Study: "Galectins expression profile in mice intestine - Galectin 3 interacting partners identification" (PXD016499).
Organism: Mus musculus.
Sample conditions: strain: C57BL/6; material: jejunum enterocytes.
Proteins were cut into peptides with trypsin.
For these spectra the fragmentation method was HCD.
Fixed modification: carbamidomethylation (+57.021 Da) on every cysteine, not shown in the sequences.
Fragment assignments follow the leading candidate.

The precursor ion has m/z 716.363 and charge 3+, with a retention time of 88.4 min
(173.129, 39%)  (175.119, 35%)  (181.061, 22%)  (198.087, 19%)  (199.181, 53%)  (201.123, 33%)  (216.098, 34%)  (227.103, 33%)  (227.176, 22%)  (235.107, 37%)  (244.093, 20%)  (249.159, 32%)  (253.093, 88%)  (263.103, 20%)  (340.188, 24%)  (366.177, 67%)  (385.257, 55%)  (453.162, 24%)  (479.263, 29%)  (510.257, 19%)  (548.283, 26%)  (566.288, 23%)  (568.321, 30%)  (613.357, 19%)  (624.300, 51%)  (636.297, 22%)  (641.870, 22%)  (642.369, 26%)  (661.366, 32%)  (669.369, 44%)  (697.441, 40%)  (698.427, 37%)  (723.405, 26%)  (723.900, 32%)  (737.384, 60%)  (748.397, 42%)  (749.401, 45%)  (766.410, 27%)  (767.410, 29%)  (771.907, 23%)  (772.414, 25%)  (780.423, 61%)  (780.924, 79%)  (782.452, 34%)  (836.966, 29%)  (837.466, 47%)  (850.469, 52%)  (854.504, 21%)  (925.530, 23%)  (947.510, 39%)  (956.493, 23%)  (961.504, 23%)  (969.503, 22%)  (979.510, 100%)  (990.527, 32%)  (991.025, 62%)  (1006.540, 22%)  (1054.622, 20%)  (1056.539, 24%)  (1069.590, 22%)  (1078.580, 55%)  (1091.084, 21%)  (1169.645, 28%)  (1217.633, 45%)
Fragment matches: 568.321 = y6; 669.369 = y7 +T; 782.452 = y8 +I; 1217.633 = y12; 244.093 = b2 +QD; 453.162 = b4-NH3; 636.297 = b6-H2O; 216.098 = a2
Candidate: QDPELAYISSNFITGHGIGK
Estimated confidence: 90%
Modifications: none; Elemental formula: C96H147N25O31; Matched intensity: 11%; Cleavages seen: 5 of 19; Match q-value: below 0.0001; Precursor neutral mass: 2146.067 Da
Looks chimeric with: LIKEELQSQVELLNSFEK/3 at m/z 716.39, with 227.176 = b2; 510.257 = y4; 613.357 = b5; 624.300 = y5; 737.384 = y6; 850.469 = y7; 854.504 = b7; 979.510 = y8; 1069.590 = b9; 1078.580 = y9